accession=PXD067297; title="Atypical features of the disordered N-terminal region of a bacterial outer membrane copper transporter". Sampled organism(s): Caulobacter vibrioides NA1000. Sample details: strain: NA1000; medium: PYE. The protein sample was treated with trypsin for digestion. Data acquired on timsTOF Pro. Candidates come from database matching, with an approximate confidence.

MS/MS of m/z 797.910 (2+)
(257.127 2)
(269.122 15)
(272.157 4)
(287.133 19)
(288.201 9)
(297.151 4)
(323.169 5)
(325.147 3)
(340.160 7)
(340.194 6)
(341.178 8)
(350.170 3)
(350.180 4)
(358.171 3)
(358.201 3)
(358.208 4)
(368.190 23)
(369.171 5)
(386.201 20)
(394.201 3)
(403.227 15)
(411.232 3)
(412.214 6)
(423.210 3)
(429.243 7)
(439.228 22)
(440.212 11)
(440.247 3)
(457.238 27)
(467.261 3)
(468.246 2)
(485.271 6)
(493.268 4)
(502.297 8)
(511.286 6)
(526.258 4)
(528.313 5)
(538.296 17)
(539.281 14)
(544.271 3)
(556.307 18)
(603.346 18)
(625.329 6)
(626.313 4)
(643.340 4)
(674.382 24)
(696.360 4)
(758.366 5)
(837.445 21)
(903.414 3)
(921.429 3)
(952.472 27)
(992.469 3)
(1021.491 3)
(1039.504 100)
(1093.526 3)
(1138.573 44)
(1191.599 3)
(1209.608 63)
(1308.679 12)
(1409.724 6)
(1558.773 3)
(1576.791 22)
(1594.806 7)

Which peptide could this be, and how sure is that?
- ANTVAVSDYATVDLR | 99%

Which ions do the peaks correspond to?
269.122 = b(3)-H2O, 287.133 = b(3), 288.201 = y(2), 358.208 = a(4), 368.190 = b(4)-H2O, 386.201 = b(4), 403.227 = y(3), 429.243 = a(5), 439.228 = b(5)-H2O, 440.212 = b(5)-NH3, 457.238 = b(5), 485.271 = y(4)-NH3, 502.297 = y(4), 528.313 = a(6), 538.296 = b(6)-H2O, 539.281 = b(6)-NH3, 556.307 = b(6), 603.346 = y(5), 625.329 = b(7)-H2O, 626.313 = b(7)-NH3, 643.340 = b(7), 674.382 = y(6), 696.360 = y(13)-H2O(2+), 758.366 = b(8), 837.445 = y(7), 903.414 = b(9)-H2O, 921.429 = b(9), 952.472 = y(8), 992.469 = b(10), 1021.491 = y(9)-H2O, 1039.504 = y(9), 1138.573 = y(10), 1191.599 = y(11)-H2O, 1209.608 = y(11), 1308.679 = y(12), 1409.724 = y(13), 1594.806 = precursor

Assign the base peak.
At m/z 1039.504 the ion is y(9), which denotes the last 9 residues (SDYATVDLR), charge 1+.

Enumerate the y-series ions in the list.
y2, y3, y4, y5, y6, y7, y8, y9, y10, y11, y12 and y13.

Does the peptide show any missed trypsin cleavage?
Count: 0.